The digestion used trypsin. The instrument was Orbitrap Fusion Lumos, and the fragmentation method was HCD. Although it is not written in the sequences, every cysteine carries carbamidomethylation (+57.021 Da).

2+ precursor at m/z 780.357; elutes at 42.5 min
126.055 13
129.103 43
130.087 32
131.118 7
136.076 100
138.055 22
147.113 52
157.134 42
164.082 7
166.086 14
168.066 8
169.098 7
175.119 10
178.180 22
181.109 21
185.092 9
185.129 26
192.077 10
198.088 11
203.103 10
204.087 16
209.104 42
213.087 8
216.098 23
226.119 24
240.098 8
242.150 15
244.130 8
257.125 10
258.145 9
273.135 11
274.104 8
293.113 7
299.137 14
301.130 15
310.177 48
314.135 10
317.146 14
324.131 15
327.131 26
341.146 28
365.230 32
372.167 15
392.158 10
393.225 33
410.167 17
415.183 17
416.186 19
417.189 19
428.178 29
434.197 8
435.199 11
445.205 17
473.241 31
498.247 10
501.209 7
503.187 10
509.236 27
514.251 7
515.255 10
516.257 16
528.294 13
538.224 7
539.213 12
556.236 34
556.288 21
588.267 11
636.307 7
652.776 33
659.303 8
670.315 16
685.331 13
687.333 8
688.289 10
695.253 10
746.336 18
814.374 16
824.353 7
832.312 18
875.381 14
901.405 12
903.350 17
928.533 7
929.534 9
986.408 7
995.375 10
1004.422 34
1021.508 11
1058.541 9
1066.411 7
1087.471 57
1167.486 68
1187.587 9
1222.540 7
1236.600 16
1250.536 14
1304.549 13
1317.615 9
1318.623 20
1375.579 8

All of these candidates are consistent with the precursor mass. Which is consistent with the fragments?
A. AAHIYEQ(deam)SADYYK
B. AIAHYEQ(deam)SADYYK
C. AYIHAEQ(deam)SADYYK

AIAHYEQ(deam)SADYYK (B). Matched ions (b and y): 16 for A, 21 for B and 15 for C.

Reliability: near certain, 99%
Interpreted peaks: y1-H2O at 129.103, y1-NH3 at 130.087, Imm-Y at 136.076, y1 at 147.113, a2 at 157.134, internal-AH-CO at 181.109, b2 at 185.129, internal-AH at 209.104, internal-HY-CO at 273.135, internal-SAD at 274.104, internal-YE at 293.113, internal-HY at 301.130, y2 at 310.177, a4 at 365.230, internal-AHY at 372.167, b4 at 393.225, y3 at 473.241, internal-AHYE at 501.209, a5 at 528.294, b5 at 556.288, y4 at 588.267, y10++ at 652.776, y5 at 659.303, b6 at 685.331, y11++ at 688.289, y6 at 746.336, b7 at 814.374, y7 at 875.381, b8 at 901.405, y8-H2O at 986.408, y8 at 1004.422, b10 at 1087.471, y9 at 1167.486, a11 at 1222.540, b11 at 1250.536, y10 at 1304.549, y11 at 1375.579